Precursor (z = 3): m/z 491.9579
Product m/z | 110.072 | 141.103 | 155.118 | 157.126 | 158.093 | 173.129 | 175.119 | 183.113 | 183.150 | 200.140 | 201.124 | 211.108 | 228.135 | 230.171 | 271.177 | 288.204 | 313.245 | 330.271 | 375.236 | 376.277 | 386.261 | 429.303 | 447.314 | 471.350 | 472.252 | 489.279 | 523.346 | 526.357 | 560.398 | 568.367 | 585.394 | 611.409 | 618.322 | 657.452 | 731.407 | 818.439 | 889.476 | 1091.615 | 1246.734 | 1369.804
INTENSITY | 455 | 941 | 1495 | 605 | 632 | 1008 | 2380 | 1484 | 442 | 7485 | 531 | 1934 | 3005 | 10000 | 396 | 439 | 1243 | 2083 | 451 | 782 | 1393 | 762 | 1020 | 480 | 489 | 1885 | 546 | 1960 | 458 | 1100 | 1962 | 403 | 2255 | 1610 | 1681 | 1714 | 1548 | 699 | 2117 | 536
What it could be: {"NLK[TMT6plex]ASLENSLR": 0.99}
Modified residues: a TMT 6/10/11-plex tag on K3; Elemental formula: C60[13C]4H113N18[15N]O20; Theoretical neutral mass: 1472.8514 Da; Error: +0.3 ppm; Bond coverage: 9 of 10; Source protein: Keratin, type I cytoskeletal 18 (KRT18, P05783); Protein positions: 315-325; Organism: Homo sapiens; Precursor neutral mass: 1472.852 Da; Order not fixed by the main ion series: N1-L2
Explained peaks: 230.171 = tag ion; 200.140 = a2; 228.135 = b2; 175.119 = y1; 618.322 = y5; 1246.734 = y9; 585.394 = b3; 211.108 = b2-NH3; 489.279 = y4; 818.439 = y7; 731.407 = y6; 889.476 = y8; 183.113 = internal SL-H2O; 568.367 = b3-NH3; 173.129 = internal SL-CO; 429.303 = internal K[TMT6plex]A; 158.093 = y1-NH3; 201.124 = internal SL; 472.252 = y4-NH3; 471.350 = internal LK[TMT6plex]; 375.236 = y3; 288.204 = y2; 271.177 = y2-NH3

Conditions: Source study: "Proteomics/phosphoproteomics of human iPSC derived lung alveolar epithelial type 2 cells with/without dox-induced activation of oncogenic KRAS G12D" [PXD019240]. Organism: Homo sapiens. The sample: strain: iPSC line with NKX2-1 GFP and SFTPC tdTomato reporters; material: iPSC-derived alveolar epithelial type 2 cells; genotype: doxycycline-inducible KRAS G12D in AAVS1; extract: whole proteome; tmt mix: doxycycline vs vehicle. The digest was prepared with trypsin. Recorded on Q Exactive HF-X. Fragment m/z values are singly charged equivalents where a charge could be assigned, and as recorded otherwise.